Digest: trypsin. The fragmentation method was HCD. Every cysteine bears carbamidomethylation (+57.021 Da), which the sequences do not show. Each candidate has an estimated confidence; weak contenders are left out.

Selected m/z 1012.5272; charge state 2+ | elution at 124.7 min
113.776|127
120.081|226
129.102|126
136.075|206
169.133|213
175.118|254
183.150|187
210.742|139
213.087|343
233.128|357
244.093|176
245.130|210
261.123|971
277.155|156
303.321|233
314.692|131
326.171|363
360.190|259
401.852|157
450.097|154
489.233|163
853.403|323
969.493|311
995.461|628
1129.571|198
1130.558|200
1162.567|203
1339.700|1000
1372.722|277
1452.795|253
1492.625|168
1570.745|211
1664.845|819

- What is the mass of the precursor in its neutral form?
  It comes to 2023.040 Da, via (m/z − 1.00728) × 2.

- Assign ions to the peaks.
  immonium Y 136.075
y1 175.118
int(PD) 213.087
a2 233.128
b2 261.123
int(IY) 277.155
int(PDL) 326.171
b3 360.190
y7 853.403
y9 1129.571
y11 1339.700
b12 1372.722
y12 1452.795
y14 1664.845

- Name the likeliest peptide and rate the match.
  YPVPDLPIYLNSSYLNR, 99%

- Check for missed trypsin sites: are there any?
  Count: 0.

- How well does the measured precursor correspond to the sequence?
  Calculated m/z: 1012.5280; error: -0.8 ppm.

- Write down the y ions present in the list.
  y1, y7, y9, y11, y12 and y14.